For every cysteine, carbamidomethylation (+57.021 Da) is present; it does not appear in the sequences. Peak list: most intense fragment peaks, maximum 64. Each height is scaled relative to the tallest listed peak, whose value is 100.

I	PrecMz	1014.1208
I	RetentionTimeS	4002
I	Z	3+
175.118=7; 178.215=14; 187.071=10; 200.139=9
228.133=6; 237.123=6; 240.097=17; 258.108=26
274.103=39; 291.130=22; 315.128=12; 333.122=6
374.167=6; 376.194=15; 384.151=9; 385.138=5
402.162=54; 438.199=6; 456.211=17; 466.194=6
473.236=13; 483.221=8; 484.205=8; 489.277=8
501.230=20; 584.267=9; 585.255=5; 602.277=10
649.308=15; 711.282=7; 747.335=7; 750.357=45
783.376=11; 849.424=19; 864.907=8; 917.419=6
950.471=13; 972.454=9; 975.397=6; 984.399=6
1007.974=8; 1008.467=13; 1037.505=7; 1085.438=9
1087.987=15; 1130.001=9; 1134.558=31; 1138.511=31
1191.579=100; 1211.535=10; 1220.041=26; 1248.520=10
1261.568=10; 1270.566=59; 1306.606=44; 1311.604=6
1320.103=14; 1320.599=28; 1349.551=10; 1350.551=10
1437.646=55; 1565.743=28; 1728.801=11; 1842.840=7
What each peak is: y1 +R at 175.118, y3 +NS at 376.194, y4 +I at 489.277, y5 +C at 649.308, y6 +T at 750.357, y7 +V at 849.424, y8 +T at 950.471, y9 +S at 1037.505, y10 +P at 1134.558, y11 +G at 1191.579, y12 +D at 1306.606, y13 +M at 1437.646, y14 +K at 1565.743, y14²⁺ at 783.376, y15 +Y at 1728.801, y15²⁺ at 864.907, y16 +N at 1842.840, y17²⁺ +T at 972.454, y18²⁺ +A at 1007.974, y19²⁺ +C at 1087.987, y20²⁺ +T at 1138.511, y21²⁺ +Y at 1220.041, y22²⁺ +T at 1270.566, y23²⁺ +V at 1320.103, b3 +SGE at 274.103, b4 +Q at 402.162, b5 +V at 501.230, b6 +T at 602.277, y20-NH3²⁺ at 1130.001, y21-NH3²⁺ at 1211.535, y22-H2O²⁺ at 1261.568, b4-H2O at 384.151, b4-NH3 at 385.138, b5-H2O at 483.221, b5-NH3 at 484.205, b6-H2O at 584.267, b6-NH3 at 585.255, b7-H2O at 747.335, a4 at 374.167, a5 at 473.236, internal-GE at 187.071, internal-QV-CO at 200.139, internal-QV at 228.133, internal-EQ-H2O at 240.097, internal-EQ at 258.108, internal-GEQ at 315.128, internal-TCA at 333.122, y18²⁺+i at 1008.467, y23²⁺+i at 1320.599
Match: SGEQVTYTCATNYKMDGPSTVTCINSR (0.99)
Mods: only the fixed ones | Share of listed intensity explained: 87% | Backbone bonds with an ion: 23 of 26 | Observed mass: 3039.341 Da

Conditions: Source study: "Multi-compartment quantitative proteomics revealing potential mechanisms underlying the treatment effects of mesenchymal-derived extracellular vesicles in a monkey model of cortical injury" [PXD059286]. Sample origin: Macaca mulatta. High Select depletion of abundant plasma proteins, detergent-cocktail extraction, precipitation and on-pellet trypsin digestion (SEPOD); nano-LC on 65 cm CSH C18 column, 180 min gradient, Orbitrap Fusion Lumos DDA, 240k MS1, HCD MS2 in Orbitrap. The digesting enzyme was trypsin. Fragment spectra were generated by HCD and measured on Orbitrap Fusion Lumos.